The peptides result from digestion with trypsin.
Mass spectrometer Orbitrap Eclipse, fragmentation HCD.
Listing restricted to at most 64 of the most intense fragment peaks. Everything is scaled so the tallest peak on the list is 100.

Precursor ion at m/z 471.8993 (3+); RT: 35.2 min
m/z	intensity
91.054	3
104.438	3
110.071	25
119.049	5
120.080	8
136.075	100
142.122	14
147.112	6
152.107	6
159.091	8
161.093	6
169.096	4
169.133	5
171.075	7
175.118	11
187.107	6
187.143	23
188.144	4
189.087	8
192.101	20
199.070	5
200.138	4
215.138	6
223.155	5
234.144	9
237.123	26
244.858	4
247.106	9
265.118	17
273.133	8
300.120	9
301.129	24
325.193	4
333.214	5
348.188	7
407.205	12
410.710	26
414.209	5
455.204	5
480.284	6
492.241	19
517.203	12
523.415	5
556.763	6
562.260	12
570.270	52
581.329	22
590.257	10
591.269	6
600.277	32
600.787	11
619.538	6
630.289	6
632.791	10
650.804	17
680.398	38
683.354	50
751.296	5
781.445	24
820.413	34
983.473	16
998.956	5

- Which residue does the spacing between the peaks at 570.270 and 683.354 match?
  Gap: 113.084 | Match: leucine or isoleucine (L/I) | Residue mass: 113.084

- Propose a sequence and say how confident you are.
  LTSEYHIYMTR
Probability: 99%
Next best: none close

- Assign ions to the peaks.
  {"110.071": "imm. H", "136.075": "imm. Y", "161.093": "internal TS-CO", "171.075": "internal TS-H2O", "175.118": "y1", "187.143": "a2", "189.087": "internal TS", "215.138": "b2", "273.133": "internal YH-CO", "301.129": "internal YH", "407.205": "y3", "410.710": "y6^2", "492.241": "y7^2", "517.203": "internal SEYH", "556.763": "y8^2", "570.270": "y4", "591.269": "y9-H2O^2", "600.277": "y9^2", "650.804": "y10^2", "683.354": "y5", "820.413": "y6", "983.473": "y7"}
Looks chimeric with: YTVTFVSK [z=2] - y1 147.112, y2 234.144, b2 265.118, y3 333.214, y4 480.284, y5 581.329, y6 680.398, y7 781.445